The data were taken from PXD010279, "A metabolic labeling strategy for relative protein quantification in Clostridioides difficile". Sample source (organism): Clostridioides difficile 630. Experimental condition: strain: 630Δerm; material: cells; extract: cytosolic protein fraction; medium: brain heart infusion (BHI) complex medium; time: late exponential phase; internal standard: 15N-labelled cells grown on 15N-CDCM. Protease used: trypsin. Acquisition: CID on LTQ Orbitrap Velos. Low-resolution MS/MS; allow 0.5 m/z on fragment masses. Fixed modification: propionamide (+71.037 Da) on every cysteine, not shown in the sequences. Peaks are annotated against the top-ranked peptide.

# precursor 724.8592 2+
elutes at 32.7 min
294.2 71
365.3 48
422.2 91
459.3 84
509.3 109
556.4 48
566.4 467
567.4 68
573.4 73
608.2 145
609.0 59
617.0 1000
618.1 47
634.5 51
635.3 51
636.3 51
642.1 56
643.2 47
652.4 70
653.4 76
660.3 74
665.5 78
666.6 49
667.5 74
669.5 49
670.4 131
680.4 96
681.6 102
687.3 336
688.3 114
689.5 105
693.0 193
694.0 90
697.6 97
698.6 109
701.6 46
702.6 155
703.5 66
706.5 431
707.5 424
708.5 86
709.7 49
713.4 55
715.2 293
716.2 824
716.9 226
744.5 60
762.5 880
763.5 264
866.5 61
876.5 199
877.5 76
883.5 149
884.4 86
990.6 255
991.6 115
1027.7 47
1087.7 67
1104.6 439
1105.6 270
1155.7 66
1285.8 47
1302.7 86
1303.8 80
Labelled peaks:
294.2 → y2
365.3 → y3
422.2 → y4
459.3 → b4
509.3 → y5
556.4 → b5-NH3
566.4 → y6
567.4 → y6 M+1
573.4 → b5
617.0 → y12 2+
665.5 → y7
669.5 → b6-H2O
670.4 → b6-NH3
681.6 → y13 2+
687.3 → b6
688.3 → b6 M+1
716.2 → prec-H2O 2+
744.5 → y8-H2O
762.5 → y8
763.5 → y8 M+1
866.5 → b8-NH3
876.5 → y9
877.5 → y9 M+1
883.5 → b8
884.4 → b8 M+1
990.6 → y10
991.6 → y10 M+1
1027.7 → b10
1087.7 → y11-NH3
1104.6 → y11
1105.6 → y11 M+1
1155.7 → b12
1285.8 → b13-NH3
1302.7 → b13
1303.8 → b13 M+1
Best match: SEKNNNPVGSGAFK
Confidence: 0.99
Close rivals: nothing close
Modifications: none
Formula: C61H97N19O22
Precursor error: -1.2 ppm
Explained intensity: 67%
Bonds covered: 13 of 13
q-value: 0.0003
Source protein: ABC-type transport system, oligopeptide-family solute-binding protein (appA, Q183A6)
Protein positions: 188-201
Precursor neutral mass: 1447.704 Da